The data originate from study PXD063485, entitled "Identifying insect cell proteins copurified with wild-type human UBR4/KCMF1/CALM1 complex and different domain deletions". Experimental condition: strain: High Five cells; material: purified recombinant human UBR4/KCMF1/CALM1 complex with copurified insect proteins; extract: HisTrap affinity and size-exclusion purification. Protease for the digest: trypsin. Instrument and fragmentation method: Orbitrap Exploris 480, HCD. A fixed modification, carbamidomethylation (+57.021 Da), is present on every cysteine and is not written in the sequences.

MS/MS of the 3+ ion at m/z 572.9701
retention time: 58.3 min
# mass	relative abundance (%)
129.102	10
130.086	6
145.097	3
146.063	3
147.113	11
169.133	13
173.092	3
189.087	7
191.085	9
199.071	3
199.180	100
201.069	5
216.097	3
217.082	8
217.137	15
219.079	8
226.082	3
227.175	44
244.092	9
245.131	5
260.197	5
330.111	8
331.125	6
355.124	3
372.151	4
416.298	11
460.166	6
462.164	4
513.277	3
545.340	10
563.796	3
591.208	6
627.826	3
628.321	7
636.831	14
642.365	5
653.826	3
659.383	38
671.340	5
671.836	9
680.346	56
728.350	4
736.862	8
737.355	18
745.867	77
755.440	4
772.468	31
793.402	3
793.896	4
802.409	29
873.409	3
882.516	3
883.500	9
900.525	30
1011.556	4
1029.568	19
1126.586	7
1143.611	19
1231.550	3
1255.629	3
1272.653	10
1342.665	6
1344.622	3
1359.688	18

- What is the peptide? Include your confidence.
  ILMSENEQLNERLK
Confidence in the match: 0.99

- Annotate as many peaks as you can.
  129.10 y1-H2O | 130.09 y1-NH3 | 147.11 y1 | 189.09 internal-SE-CO | 191.09 internal-MS-CO | 199.07 internal-SE-H2O | 199.18 a2 | 201.07 internal-MS-H2O | 216.10 internal-EN-CO | 217.08 internal-SE | 217.14 internal-LM-CO | 219.08 internal-MS | 226.08 internal-EN-H2O | 227.18 b2 | 244.09 internal-EN | 245.13 internal-LM | 260.20 y2 | 331.13 internal-SEN | 372.15 internal-NEQ | 416.30 y3 | 460.17 internal-SENE | 462.16 internal-MSEN | 513.28 internal-LNER | 545.34 y4 | 563.80 y9-NH3++ | 627.83 y10-H2O++ | 628.32 y10-NH3++ | 636.83 y10++ | 659.38 y5 | 671.34 y11-H2O++ | 671.84 y11-NH3++ | 680.35 y11++ | 736.86 y12-H2O++ | 737.36 y12-NH3++ | 745.87 y12++ | 755.44 y6-NH3 | 772.47 y6 | 793.40 y13-H2O++ | 793.90 y13-NH3++ | 802.41 y13++ | 882.52 y7-H2O | 883.50 y7-NH3 | 900.53 y7 | 1011.56 y8-H2O | 1029.57 y8 | 1126.59 y9-NH3 | 1143.61 y9 | 1255.63 y10-NH3 | 1272.65 y10 | 1342.67 y11-NH3 | 1359.69 y11